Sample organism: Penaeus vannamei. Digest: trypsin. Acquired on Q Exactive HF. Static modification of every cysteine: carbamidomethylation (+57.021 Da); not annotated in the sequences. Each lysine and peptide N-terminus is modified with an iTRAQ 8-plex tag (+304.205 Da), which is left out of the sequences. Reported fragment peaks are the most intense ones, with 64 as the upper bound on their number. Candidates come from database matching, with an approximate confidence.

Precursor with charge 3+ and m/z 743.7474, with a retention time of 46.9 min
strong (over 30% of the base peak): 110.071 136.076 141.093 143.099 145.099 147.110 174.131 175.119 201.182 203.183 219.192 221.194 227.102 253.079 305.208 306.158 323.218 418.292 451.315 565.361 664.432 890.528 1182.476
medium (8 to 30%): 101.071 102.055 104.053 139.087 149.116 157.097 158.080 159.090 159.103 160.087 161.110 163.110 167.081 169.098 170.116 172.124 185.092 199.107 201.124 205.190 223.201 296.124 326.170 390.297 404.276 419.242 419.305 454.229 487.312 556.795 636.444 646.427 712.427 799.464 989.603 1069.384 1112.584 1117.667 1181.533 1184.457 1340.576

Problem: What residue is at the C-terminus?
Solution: K = lysine.

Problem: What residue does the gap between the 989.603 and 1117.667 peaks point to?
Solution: The step is 128.064; glutamine (Q) has residue mass 128.059 and matches it.

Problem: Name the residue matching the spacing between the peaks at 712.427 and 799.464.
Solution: The gap is 87.037, which matches serine (S), residue mass 87.032.

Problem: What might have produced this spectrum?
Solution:
- LFVPEVQPSESFNK (confidence 99%)

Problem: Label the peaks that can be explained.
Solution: 101.071: Imm-Q; 102.055: Imm-E; 326.170: int(VPE); 390.297: a_1; 418.292: b_1; 451.315: y_1; 454.229: int(PEVQ); 556.795: y_7^2; 565.361: b_2; 636.444: a_3; 646.427: b_3-18; 664.432: b_3; 712.427: y_3; 799.464: y_4; 890.528: b_5; 989.603: b_6; 1112.584: y_7; 1117.667: b_7

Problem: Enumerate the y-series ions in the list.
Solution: y1, y3, y4 and y7.

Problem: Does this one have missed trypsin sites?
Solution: Zero missed sites.

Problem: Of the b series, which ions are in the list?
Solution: b1, b2, b3, b5, b6 and b7.

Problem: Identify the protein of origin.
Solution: Heat shock protein 83 (GRP94, A0A1R7T362), residues 391 to 404; number of other genes with the same peptide: 1.